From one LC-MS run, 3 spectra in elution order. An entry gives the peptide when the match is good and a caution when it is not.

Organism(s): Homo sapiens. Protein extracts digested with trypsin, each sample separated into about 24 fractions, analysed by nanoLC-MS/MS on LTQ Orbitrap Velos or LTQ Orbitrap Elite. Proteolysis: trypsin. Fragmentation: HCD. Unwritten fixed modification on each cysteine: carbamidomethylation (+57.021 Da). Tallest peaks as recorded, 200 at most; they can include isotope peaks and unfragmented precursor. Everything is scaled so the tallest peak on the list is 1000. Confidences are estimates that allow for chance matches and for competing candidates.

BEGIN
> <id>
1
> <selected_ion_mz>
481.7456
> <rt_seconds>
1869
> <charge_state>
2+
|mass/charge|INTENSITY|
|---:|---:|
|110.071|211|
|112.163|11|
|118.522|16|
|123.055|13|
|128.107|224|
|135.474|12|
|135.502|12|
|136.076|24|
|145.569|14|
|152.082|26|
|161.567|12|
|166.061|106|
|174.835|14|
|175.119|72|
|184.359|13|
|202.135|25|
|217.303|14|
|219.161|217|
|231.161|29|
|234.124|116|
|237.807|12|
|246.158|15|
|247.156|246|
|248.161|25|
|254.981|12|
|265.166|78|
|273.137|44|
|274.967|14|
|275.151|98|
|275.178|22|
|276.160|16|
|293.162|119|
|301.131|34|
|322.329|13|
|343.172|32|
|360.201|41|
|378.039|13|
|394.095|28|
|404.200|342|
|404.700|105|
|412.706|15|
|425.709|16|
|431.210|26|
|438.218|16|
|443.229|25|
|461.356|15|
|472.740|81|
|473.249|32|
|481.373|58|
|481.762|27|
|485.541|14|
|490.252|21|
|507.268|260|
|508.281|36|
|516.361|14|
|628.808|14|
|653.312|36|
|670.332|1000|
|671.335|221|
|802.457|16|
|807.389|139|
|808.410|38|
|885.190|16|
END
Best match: (ac)-LHYFNAR
Confidence: 99%
Precursor error: -0.4 ppm
Explained intensity: 69%
Species: Homo sapiens
Ions assigned: 670.332 (y5), 404.200 (y6 2+), 507.268 (y4), 128.107 (a1), 671.335 (y5 13C), 110.071 (immonium H), 807.389 (y6), 293.162 (b2), 404.700 (y6 2+ 13C), 275.151 (b2-H2O), 472.740 (prec-H2O 2+), 265.166 (a2), 175.119 (y1), 273.137 (HY-CO internal), 360.201 (y3), 653.312 (y5-NH3), 301.131 (HY internal), 343.172 (y3-NH3), 136.076 (immonium Y), 438.218 (b3-H2O), 246.158 (y2)

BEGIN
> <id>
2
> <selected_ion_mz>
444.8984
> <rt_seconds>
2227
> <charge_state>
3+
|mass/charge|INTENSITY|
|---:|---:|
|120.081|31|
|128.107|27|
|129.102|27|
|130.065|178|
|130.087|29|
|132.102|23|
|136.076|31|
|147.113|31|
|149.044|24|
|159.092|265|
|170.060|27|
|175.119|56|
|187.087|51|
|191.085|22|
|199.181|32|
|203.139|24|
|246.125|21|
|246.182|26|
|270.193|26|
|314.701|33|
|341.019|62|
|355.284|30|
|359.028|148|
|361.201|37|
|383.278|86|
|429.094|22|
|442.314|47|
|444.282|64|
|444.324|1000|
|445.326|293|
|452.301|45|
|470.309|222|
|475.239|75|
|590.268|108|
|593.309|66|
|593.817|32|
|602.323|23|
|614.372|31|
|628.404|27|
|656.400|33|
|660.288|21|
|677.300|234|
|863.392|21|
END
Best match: RLLSWSDNWR
Confidence: 99%
Precursor error: -0.1 ppm
Explained intensity: 34%
Species: Homo sapiens
Ions assigned: 159.092 (immonium W), 677.300 (y5), 470.309 (b4), 590.268 (y4), 383.278 (b3), 475.239 (y3), 175.119 (y1), 442.314 (a4), 452.301 (b4-H2O), 361.201 (y2), 355.284 (a3), 270.193 (b2), 863.392 (y6)

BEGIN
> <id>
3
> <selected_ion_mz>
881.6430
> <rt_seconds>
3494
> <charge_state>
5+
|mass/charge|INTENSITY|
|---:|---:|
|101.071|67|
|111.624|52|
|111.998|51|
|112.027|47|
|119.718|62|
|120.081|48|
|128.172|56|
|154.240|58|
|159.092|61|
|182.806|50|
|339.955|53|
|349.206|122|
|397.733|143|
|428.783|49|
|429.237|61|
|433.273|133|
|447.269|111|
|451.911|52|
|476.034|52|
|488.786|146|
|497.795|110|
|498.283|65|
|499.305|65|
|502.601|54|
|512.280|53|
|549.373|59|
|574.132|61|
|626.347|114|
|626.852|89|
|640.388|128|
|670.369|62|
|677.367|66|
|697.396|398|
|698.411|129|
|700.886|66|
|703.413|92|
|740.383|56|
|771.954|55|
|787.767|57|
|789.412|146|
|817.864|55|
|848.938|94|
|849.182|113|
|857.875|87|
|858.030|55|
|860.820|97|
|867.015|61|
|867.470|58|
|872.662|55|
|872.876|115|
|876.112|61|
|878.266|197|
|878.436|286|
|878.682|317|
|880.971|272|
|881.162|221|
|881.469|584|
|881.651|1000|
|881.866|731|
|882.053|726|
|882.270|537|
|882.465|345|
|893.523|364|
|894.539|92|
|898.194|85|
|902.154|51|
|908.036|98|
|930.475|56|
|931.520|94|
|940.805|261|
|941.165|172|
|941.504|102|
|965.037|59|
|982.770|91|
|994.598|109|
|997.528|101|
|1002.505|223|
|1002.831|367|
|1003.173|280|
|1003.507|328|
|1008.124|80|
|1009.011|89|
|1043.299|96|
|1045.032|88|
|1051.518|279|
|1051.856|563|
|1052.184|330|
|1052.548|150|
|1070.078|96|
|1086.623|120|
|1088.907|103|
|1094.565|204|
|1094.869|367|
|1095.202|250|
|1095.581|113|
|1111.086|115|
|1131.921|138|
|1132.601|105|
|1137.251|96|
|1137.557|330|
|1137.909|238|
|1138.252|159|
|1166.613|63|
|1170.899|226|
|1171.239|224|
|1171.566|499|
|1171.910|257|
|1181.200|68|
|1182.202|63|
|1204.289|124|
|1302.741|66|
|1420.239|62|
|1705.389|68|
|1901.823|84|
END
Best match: LREQLGPVTQEFWDN(deam)LEKETEGLRQEMSKDLEEVKAK
Confidence: 35%
Lower-ranked matches: LREQLGPVTQEFWDNLEKETEGLRQEMSKDLEEVKAK isolated at M+1 (prob. 25%); LREQLGPVTQEFWDNLEKETEGLRQ(deam)EMSKDLEEVKAK (prob. 25%)
Species: Homo sapiens
Ions assigned (top candidate): 881.651 (prec 5+), 697.396 (b6), 1094.869 (y27 3+), 893.523 (b8), 1137.557 (y28 3+), 940.805 (y24 3+), 1095.202 (y27 3+ 13C), 488.786 (b9-H2O 2+), 397.733 (b7 2+), 640.388 (b5), 1204.289 (y30 3+), 349.206 (b6 2+), 626.347 (b11 2+), 447.269 (b8 2+), 497.795 (b9 2+), 931.520 (y8), 703.413 (y6), 626.852 (b11 2+ 13C), 101.071 (immonium Q), 159.092 (immonium W), 120.081 (immonium F)